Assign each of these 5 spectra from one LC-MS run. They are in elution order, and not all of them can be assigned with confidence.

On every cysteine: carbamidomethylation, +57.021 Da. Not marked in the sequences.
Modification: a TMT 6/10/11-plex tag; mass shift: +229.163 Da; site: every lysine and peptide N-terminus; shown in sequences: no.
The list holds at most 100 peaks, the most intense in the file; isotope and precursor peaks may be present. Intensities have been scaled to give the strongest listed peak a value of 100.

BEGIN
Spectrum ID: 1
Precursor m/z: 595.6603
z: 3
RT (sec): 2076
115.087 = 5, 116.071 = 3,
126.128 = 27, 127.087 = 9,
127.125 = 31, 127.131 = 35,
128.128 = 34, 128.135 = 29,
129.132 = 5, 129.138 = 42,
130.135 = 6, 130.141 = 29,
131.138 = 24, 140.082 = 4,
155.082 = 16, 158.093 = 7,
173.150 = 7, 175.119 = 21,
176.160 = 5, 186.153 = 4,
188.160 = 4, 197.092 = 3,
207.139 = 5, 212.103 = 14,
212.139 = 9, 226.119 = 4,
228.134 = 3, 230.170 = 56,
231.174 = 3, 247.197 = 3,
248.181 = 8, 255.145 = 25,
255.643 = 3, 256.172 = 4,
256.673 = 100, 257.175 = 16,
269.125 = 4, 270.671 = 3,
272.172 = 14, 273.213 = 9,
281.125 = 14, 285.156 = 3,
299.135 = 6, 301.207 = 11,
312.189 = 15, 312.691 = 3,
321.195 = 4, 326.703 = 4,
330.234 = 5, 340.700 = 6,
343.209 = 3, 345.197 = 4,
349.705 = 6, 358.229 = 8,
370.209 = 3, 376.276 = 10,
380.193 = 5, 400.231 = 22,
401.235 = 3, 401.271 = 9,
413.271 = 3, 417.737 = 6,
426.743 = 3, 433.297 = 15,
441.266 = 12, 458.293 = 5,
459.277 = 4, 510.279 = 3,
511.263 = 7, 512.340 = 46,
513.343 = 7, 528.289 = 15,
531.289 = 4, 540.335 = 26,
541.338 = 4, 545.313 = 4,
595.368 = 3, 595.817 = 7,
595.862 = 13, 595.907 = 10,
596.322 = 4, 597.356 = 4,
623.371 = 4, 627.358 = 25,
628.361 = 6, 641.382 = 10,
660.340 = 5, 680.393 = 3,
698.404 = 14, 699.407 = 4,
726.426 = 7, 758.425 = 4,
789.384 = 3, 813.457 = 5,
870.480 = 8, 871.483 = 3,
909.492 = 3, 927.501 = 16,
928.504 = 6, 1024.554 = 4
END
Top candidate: no reliable match

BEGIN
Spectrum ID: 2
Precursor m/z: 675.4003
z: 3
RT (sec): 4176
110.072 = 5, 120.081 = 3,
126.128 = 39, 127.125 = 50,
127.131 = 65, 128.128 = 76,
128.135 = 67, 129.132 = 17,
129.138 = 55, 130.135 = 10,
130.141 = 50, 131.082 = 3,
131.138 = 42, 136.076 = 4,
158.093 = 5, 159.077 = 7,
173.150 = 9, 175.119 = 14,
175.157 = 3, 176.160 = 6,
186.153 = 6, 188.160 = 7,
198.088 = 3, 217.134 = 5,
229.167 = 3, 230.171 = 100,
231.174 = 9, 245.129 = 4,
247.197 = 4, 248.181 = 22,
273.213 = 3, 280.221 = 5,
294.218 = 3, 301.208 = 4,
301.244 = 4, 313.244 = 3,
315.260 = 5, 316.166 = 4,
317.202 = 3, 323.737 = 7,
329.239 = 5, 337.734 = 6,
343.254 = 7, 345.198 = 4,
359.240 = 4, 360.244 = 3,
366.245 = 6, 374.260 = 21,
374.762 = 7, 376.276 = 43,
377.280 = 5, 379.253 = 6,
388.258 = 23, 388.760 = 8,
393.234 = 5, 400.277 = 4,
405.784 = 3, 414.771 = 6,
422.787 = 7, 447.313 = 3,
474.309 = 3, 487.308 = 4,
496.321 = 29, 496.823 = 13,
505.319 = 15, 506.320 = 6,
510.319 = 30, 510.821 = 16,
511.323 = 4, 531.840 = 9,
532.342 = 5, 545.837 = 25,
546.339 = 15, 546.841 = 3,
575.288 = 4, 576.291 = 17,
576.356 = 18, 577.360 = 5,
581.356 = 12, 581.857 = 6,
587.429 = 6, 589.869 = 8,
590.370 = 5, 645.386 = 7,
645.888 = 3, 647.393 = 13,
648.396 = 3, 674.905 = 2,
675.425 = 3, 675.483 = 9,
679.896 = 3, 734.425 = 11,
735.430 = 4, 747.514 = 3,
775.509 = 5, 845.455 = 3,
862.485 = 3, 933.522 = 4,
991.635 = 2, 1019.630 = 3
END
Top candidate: KSTPFAAQSAAEK selected as M+1
Conf.: 99%
Modifications: only the fixed ones
Peaks accounted for: Imm-F (120.081), reporter ion (126.128), reporter ion (127.125), reporter ion (127.131), reporter ion (128.128), reporter ion (128.135), reporter ion (129.132), reporter ion (129.138), reporter ion (130.135), reporter ion (130.141), reporter ion (131.138), whole tag (230.171), whole tag iso1 (231.174), b(1)²⁺ (294.218), internal-PFA (316.166), b(2)²⁺ (337.734), y(1) (376.276), y(1) iso1 (377.280), b(3)-H2O²⁺ (379.253), b(3)²⁺ (388.258), b(3)²⁺ iso1 (388.760), y(2)-H2O (487.308), y(2) (505.319), y(2) iso1 (506.320), b(5)²⁺ (510.319), b(5)²⁺ iso1 (510.821), b(5)²⁺ iso2 (511.323), b(6)²⁺ (545.837), b(6)²⁺ iso1 (546.339), b(6)²⁺ iso2 (546.841), y(3) (576.356), y(3) iso1 (577.360), b(7)²⁺ (581.356), b(7)²⁺ iso1 (581.857), b(1) (587.429), b(8)²⁺ (645.386), b(8)²⁺ iso1 (645.888), y(4) (647.393), y(4) iso1 (648.396), b(9)-H2O²⁺ (679.896), y(5) (734.425), y(5) iso1 (735.430), a(3) (747.514), b(3) (775.509), y(6)-NH3 (845.455), y(6) (862.485), y(7) (933.522), a(5) (991.635), b(5) (1019.630)

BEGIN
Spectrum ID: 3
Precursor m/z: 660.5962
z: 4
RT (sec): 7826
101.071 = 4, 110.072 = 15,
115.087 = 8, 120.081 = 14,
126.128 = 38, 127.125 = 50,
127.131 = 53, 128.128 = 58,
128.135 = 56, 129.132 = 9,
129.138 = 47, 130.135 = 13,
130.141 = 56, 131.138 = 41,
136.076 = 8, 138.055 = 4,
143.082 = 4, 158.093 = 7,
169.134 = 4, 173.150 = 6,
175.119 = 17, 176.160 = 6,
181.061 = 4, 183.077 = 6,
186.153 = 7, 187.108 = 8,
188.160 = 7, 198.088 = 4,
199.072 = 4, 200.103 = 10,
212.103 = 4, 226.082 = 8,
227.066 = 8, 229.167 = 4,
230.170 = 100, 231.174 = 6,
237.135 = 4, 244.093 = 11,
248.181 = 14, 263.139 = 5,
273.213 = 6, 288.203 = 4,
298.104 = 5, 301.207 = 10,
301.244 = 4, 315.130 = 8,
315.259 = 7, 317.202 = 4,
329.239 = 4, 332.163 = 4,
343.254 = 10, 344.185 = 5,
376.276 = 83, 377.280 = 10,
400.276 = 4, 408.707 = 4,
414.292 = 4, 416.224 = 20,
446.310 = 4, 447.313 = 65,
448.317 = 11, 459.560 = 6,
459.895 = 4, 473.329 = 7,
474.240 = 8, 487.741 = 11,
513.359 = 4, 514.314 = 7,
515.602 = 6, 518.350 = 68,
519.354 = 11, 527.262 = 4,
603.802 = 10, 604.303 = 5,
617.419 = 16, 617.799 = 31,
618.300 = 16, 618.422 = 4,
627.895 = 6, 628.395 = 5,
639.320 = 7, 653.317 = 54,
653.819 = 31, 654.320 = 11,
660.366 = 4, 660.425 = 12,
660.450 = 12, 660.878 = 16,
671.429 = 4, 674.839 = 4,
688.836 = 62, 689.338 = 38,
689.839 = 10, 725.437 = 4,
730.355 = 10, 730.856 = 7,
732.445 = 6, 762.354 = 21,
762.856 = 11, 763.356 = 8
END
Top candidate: ADRDEASPYAAM(+15.99)LAAQDVAAK selected as M+1
Conf.: 99%
Modifications: oxidation on M12
Peaks accounted for: Imm-Q (101.071), internal-AA-CO (115.087), reporter ion (126.128), reporter ion (127.125), reporter ion (127.131), reporter ion (128.128), reporter ion (128.135), reporter ion (129.132), reporter ion (129.138), reporter ion (130.135), reporter ion (130.141), reporter ion (131.138), Imm-Y (136.076), internal-AA (143.082), internal-AQ (200.103), whole tag (230.170), whole tag iso1 (231.174), internal-QD (244.093), a(1) (273.213), b(1) (301.207), internal-AQD (315.130), internal-PYA (332.163), b(4)²⁺ (344.185), y(1) (376.276), y(1) iso1 (377.280), b(5)²⁺ (408.707), y(2) (447.313), y(2) iso1 (448.317), b(7)²⁺ (487.741), y(3) (518.350), y(3) iso1 (519.354), b(8)-H2O²⁺ (527.262), y(4) (617.419), b(9)²⁺ (617.799), b(9)²⁺ iso1 (618.300), y(4) iso1 (618.422), b(10)²⁺ (653.317), b(10)²⁺ iso1 (653.819), b(10)²⁺ iso2 (654.320), b(11)²⁺ (688.836), b(11)²⁺ iso1 (689.338), b(11)²⁺ iso2 (689.839), y(5) (732.445), b(12)²⁺ (762.354), b(12)²⁺ iso1 (762.856), b(12)²⁺ iso2 (763.356)

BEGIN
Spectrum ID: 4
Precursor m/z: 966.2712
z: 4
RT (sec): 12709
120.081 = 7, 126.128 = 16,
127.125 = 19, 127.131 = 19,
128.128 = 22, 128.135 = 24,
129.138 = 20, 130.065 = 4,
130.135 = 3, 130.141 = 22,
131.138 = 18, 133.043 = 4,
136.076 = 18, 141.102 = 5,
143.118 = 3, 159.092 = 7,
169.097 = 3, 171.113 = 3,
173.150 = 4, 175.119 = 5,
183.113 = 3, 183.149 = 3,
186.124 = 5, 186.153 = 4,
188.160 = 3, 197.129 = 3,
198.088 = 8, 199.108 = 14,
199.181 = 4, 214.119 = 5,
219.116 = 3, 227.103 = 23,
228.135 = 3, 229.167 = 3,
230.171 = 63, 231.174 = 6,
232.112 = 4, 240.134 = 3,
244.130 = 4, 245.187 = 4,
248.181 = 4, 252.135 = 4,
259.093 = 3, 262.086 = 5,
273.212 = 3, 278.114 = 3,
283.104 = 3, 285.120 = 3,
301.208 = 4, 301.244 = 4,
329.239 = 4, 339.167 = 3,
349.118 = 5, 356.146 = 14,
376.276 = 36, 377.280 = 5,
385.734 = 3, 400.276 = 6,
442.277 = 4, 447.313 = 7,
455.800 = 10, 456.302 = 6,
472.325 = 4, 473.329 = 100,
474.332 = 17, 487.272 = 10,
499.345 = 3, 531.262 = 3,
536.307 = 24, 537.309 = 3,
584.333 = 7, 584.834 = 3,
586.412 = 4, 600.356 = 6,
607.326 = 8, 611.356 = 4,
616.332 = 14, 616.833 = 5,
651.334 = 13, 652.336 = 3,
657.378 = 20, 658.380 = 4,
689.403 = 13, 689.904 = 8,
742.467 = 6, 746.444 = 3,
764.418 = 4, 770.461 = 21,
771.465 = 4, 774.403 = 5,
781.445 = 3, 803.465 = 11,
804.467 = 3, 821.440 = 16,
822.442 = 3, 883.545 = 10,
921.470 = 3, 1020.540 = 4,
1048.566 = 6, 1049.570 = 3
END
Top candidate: VAVCDFVKPSPPGTTWGLGGTCVNVGCIPK selected as M+1
Conf.: 90%
Modifications: only the fixed ones
Peaks accounted for: Imm-F (120.081), reporter ion (126.128), reporter ion (127.125), reporter ion (127.131), reporter ion (128.128), reporter ion (128.135), reporter ion (129.138), reporter ion (130.135), reporter ion (130.141), reporter ion (131.138), Imm-C(cam) (133.043), Imm-W (159.092), internal-GLG (228.135), whole tag (230.171), whole tag iso1 (231.174), internal-PPG (252.135), a(1) (301.244), b(1) (329.239), internal-SPPG (339.167), y(1) (376.276), y(1) iso1 (377.280), b(2) (400.276), y(2) (473.329), y(2) iso1 (474.332), b(3) (499.345), y(3) (586.412), b(8)²⁺ (689.403), b(8)²⁺ iso1 (689.904), y(4) (746.444), b(5) (774.403), b(10)²⁺ (781.445), y(5) (803.465), y(5) iso1 (804.467), b(6) (921.470), b(7) (1020.540)

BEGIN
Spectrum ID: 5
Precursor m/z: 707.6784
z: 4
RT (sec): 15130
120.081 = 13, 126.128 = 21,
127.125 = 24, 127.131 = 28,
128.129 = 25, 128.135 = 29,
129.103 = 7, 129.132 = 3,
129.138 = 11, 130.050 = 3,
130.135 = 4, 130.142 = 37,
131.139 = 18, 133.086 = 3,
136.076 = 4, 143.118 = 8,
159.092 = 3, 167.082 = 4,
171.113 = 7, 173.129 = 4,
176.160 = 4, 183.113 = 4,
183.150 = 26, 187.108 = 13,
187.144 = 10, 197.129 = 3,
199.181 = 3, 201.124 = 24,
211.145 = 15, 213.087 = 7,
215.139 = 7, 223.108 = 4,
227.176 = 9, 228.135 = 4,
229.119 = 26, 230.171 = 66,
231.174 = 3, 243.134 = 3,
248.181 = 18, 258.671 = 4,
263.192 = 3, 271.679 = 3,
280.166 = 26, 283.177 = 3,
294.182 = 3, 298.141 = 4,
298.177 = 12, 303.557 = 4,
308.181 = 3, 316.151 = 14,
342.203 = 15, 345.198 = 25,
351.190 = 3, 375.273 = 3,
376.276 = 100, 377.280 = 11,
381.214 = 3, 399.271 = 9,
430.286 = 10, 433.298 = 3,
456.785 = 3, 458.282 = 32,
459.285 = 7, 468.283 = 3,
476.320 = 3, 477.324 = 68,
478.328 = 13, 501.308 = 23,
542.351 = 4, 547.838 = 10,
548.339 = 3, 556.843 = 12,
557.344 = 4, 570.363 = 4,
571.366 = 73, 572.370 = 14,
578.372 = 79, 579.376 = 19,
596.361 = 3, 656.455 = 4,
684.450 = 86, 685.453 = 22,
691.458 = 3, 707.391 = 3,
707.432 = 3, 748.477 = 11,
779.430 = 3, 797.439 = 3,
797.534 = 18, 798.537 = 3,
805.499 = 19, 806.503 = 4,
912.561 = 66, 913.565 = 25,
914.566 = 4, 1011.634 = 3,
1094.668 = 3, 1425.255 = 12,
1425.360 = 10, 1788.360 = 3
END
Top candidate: DILLLDVTPLSLGVETLGGITTK selected as M+1
Conf.: 99%
Modifications: only the fixed ones
Peaks accounted for: reporter ion (126.128), reporter ion (127.125), reporter ion (127.131), reporter ion (128.129), reporter ion (128.135), reporter ion (129.132), reporter ion (129.138), reporter ion (130.135), reporter ion (130.142), reporter ion (131.139), internal-LG-CO (143.118), internal-LG (171.113), internal-VT-CO (173.129), internal-VT-H2O (183.113), internal-PL-CO (183.150), internal-TL-CO (187.144), internal-TL-H2O (197.129), internal-IL-CO (199.181), internal-VT (201.124), internal-PL (211.145), internal-TL (215.139), internal-IL (227.176), internal-LGG (228.135), internal-LD (229.119), whole tag (230.171), whole tag iso1 (231.174), internal-VTP-H2O (280.166), internal-DVT-H2O (298.141), internal-VTP (298.177), internal-DVT (316.151), internal-LLD (342.203), b(1) (345.198), y(1) (376.276), y(1) iso1 (377.280), a(2) (430.286), b(2) (458.282), b(2) iso1 (459.285), internal-PLSLG (468.283), y(2) (477.324), y(2) iso1 (478.328), b(3) (571.366), b(3) iso1 (572.370), y(3) (578.372), y(3) iso1 (579.376), a(4) (656.455), b(4) (684.450), b(4) iso1 (685.453), y(4) (691.458), precursor⁴⁺ (707.432), y(5) (748.477), b(5) (797.534), b(5) iso1 (798.537), y(6) (805.499), y(6) iso1 (806.503), b(6) (912.561), b(6) iso1 (913.565), b(6) iso2 (914.566), b(7) (1011.634), b(8)-H2O (1094.668)

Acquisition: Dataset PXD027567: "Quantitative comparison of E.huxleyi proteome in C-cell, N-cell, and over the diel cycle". The material is from Emiliania huxleyi. The digestion used trypsin. Data were collected with HCD fragmentation on Q Exactive HF.